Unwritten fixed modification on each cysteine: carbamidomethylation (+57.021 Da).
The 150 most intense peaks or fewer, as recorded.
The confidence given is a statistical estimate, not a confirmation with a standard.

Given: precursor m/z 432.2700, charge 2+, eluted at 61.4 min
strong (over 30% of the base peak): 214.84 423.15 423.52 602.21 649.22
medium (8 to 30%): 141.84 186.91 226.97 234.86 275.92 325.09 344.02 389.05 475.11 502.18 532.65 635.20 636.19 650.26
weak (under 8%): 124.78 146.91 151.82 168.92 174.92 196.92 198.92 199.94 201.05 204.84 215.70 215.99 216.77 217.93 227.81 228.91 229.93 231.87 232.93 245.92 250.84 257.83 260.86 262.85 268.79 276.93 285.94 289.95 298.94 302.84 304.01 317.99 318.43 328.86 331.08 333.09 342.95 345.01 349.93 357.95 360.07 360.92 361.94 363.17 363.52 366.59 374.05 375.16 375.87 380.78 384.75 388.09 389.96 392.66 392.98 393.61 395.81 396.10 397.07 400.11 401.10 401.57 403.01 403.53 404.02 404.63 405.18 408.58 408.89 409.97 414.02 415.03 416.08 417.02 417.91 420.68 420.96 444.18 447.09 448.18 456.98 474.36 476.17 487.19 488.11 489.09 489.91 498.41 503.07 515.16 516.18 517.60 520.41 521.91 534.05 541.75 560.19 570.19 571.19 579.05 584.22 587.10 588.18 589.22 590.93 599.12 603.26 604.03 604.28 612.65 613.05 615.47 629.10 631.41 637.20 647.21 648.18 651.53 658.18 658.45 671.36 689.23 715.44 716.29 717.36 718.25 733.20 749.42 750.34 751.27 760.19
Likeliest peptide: LTFILTR - near certain, 99%
Monoisotopic mass: 862.5276 Da; Precursor mass error: -2.5 ppm; Explained intensity: 51%; Bond coverage: 6 of 6; Observed mass: 862.525 Da; Order not shown by the fragments: none
Peak identities: 174.92 is y1; 186.91 is a2; 214.84 is b2; 275.92 is y2; 325.09 is y5++; 344.02 is b3-H2O; 361.94 is b3; 389.05 is y3; 389.96 is y3 iso1; 423.15 is parent-H2O++; 447.09 is a4; 475.11 is b4; 476.17 is b4 iso1; 502.18 is y4; 503.07 is y4 iso1; 588.18 is b5; 589.22 is b5 iso1; 649.22 is y5; 650.26 is y5 iso1; 750.34 is y6; 751.27 is y6 iso1

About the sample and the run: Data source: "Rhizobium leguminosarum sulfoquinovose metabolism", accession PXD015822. Sample species: Rhizobium cf. leguminosarum. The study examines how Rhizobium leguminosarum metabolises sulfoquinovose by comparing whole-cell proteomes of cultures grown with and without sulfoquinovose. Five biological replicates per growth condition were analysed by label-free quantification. Conditions of this sample: material: whole cell lysate; treatment: sulfoquinovose. Proteolysis: trypsin. MS2 spectra: CID, acquired on LTQ Orbitrap Elite. Fragment m/z values are accurate only to about 0.5.